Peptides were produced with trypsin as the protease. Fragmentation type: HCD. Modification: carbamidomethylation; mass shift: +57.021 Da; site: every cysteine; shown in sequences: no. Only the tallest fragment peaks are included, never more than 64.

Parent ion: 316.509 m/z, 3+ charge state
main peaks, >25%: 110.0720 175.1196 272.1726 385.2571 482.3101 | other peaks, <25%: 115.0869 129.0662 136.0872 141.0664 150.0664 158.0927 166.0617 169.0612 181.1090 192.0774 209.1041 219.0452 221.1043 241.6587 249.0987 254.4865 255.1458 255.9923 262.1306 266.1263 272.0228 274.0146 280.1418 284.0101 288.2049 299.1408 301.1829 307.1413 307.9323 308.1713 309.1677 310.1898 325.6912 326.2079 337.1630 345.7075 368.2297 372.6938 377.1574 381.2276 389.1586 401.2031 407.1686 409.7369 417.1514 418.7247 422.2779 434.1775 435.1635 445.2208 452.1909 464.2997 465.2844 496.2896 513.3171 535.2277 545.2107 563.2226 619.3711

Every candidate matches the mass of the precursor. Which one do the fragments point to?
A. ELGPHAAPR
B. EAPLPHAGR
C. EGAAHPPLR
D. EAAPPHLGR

Answer: C
For the b and y ions, the match counts are 3 for A, 3 for B, 10 for C and 2 for D.

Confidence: confident
Interpreted peaks: immonium H = 110.0720, internal GA = 129.0662, y1-NH3+ = 158.0927, b2-H2O+ = 169.0612, y1+ = 175.1196, internal AH-CO = 181.1090, internal AH = 209.1041, y4++ = 241.6587, y7+++ = 254.4865, internal AAH = 280.1418, y2+ = 288.2049, y5++ = 310.1898, internal GAAH = 337.1630, y6++ = 345.7075, y3-NH3+ = 368.2297, y7++ = 381.2276, y3+ = 385.2571, y8++ = 409.7369, y4-H2O+ = 464.2997, y4-NH3+ = 465.2844, y4+ = 482.3101, y5+ = 619.3711